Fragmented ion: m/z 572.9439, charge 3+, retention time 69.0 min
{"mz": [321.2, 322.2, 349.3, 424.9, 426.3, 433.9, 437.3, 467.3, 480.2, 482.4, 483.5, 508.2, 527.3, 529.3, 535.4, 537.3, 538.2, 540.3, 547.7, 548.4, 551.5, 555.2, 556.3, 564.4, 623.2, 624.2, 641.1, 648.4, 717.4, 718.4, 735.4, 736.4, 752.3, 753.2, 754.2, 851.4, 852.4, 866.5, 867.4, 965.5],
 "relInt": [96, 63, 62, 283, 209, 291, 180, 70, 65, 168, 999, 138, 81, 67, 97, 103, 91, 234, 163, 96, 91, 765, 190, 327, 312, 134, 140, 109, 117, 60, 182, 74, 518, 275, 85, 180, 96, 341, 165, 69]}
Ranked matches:
1. (tmtpro)-TLESMVEDADM(ox)R: confident, 99%
Theoretical neutral mass: 1715.8031 Da; Mass error: +4.0 ppm; Explained intensity: 62%; Taxon: Drosophila melanogaster; Neutral mass: 1715.810 Da
Fragment ions: 483.5 b6++ | 752.3 y6 | 866.5 b5 | 623.2 y5 | 433.9 b5++ | 753.2 y6 M+1 | 426.3 y7++ | 735.4 b4 | 437.3 y3 | 851.4 y7 | 867.4 b5 M+1 | 547.7 b7++ | 641.1 b9++ | 508.2 y4 | 624.2 y5 M+1 | 717.4 b4-H2O | 648.4 b3 | 535.4 y9++ | 852.4 y7 M+1 | 736.4 b4 M+1 | 965.5 b6 | 718.4 b4-H2O M+1

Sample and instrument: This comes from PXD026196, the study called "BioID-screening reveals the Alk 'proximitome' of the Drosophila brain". This one is from Drosophila melanogaster. Streptavidin pull-down of biotinylated proteins from larval brains, on-bead LysC/trypsin digestion, TMTpro labelling, high-pH reversed-phase fractionation; nanoLC C18 on Orbitrap Fusion Lumos, data-dependent SPS-MS3 reporter quantitation. Experimental condition: material: larval brain; extract: streptavidin pull-down of biotinylated proteins. Protease used: trypsin. MS2 spectra: CID, acquired on Orbitrap Fusion Lumos. Fragment tolerance: 0.5 m/z.